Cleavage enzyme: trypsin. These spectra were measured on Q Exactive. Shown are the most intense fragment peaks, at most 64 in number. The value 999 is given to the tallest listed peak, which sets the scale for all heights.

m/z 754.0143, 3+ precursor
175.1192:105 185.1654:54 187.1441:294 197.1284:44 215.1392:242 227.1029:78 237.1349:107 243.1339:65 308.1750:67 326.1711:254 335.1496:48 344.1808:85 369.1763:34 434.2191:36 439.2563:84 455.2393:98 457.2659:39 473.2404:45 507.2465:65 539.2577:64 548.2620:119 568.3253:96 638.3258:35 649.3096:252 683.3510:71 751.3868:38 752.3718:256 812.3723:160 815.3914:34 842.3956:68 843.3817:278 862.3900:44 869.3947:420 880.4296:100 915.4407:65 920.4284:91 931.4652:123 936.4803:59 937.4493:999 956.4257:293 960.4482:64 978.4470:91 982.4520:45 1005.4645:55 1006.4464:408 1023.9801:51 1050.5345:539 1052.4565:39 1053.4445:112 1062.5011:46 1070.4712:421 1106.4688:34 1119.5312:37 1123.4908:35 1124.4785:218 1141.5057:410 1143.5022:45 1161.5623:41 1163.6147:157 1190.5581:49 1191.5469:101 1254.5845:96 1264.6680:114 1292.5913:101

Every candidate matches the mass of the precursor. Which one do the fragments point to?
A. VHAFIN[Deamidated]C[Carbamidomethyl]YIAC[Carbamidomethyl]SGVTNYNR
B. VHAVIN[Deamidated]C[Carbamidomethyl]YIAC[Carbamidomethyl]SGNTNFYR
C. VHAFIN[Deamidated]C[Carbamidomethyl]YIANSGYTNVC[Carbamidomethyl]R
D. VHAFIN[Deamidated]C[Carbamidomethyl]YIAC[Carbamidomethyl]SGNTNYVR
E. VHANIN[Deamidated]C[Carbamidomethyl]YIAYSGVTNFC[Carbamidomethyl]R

Option C. Match counts for b and y ions: 13 for A, 3 for B, 20 for C, 13 for D and 4 for E.

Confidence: 99%
Assigned peaks:
  175.1192 y1
  237.1349 b2
  308.1750 b3
  335.1496 y2
  434.2191 y3
  455.2393 b4
  548.2620 y4
  568.3253 b5
  649.3096 y5
  683.3510 b6
  812.3723 y6
  815.3914 a7
  843.3817 b7
  869.3947 y7
  956.4257 y8
  978.4470 a8
  1006.4464 b8
  1052.4565 y9-H2O
  1053.4445 y9-NH3
  1070.4712 y9
  1119.5312 b9
  1123.4908 y10-H2O
  1124.4785 y10-NH3
  1141.5057 y10
  1190.5581 b10
  1254.5845 y11